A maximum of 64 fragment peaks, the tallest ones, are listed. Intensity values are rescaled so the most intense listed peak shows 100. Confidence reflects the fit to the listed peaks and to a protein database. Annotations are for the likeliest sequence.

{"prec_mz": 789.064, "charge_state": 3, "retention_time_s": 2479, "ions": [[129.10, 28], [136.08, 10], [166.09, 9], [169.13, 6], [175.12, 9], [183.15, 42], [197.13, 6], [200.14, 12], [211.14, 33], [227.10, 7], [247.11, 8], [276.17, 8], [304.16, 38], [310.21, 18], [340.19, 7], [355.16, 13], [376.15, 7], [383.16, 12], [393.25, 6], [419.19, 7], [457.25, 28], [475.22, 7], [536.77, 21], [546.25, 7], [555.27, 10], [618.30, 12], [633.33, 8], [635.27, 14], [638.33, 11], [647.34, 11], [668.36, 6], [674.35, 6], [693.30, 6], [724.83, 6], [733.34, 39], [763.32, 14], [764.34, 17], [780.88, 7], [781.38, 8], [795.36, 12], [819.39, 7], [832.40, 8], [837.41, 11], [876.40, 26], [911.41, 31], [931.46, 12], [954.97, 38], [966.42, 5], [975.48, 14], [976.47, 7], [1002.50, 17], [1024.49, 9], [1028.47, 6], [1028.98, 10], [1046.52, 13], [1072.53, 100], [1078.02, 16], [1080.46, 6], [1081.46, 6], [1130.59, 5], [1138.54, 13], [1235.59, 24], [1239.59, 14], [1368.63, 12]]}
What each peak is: y1 175.12, y2 304.16, y3 419.19, y5 635.27, y6 763.32, y7 876.40, y8 975.48, y9 1072.53, y9²⁺ 536.77, y10 1235.59, y10²⁺ 618.30, y16²⁺ 954.97, y17²⁺ 1028.47, y18²⁺ 1078.02, b2 211.14, b3 310.21, b4 457.25, b7 832.40, b8 931.46, b9 1002.50, b10 1130.59, b11²⁺ 647.34, b4-CH4SO 393.25, b11-H2O²⁺ 638.33, a2 183.15, int PV-CO 169.13, int PV 197.13, int AK 200.14, int VM[Oxidation] 247.11, int PDY 376.15, int PDYV 475.22, int PDYVA 546.25, int PDYVAK 674.35, immonium Y 136.08, y17²⁺ 13C 1028.98
Plausible peptides:
  PIVM[Oxidation]PDYVAKYPVIQTDDER (prob. 0.99)
PTMs: oxidation on M4
Elemental formula: C106H165N25O34S
Protein match: MARVEL domain-containing protein 2 (MARVELD2, Q8N4S9)
Residues: 436-455
Order not fixed by the main ion series: P1-I2, P5-Y7, T16-D17

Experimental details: Material from Homo sapiens was analysed. Enzyme used for proteolysis: trypsin. Fragmented using HCD.